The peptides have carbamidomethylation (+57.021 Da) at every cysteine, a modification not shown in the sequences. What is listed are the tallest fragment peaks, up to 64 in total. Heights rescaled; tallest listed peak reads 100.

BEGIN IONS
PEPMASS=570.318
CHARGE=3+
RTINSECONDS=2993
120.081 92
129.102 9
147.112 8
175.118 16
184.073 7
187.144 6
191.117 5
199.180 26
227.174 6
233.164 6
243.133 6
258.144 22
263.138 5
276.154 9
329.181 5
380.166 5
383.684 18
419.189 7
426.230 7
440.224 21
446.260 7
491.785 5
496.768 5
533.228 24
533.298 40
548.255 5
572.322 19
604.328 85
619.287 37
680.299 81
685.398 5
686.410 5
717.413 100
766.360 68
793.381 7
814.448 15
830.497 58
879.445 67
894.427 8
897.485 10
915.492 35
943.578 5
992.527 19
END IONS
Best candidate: GHQGPAAFLILASGLEK (confidence 99%)
Modified residues: none
Elemental formula: C78H125N21O22
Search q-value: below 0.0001
From protein: Cytosol aminopeptidase domain-containing protein (NEZAVI_LOCUS5219, A0A9P0H0V7)
Protein positions: 453-469
Species: Nezara viridula
Identified fragments:
147.112: y1
276.154: y2
446.260: y4
604.328: y6
717.413: y7
830.497: y8
943.578: y9
380.166: b4
548.255: b6
619.287: b7
766.360: b8
383.684: b8²⁺
879.445: b9
440.224: b9²⁺
992.527: b10
496.768: b10²⁺
129.102: y1-H2O
258.144: y2-H2O
199.180: int. LI-CO
227.174: int. LI
243.133: int. LE
329.181: int. LASG
120.081: imm F

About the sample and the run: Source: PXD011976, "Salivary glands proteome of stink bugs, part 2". The specimen is from Nezara viridula. The sample: material: salivary glands; sex and stage: mature female; extract: soluble protein extract, trypsin digest. Digestion enzyme: trypsin. Spectra were acquired on Q Exactive Plus.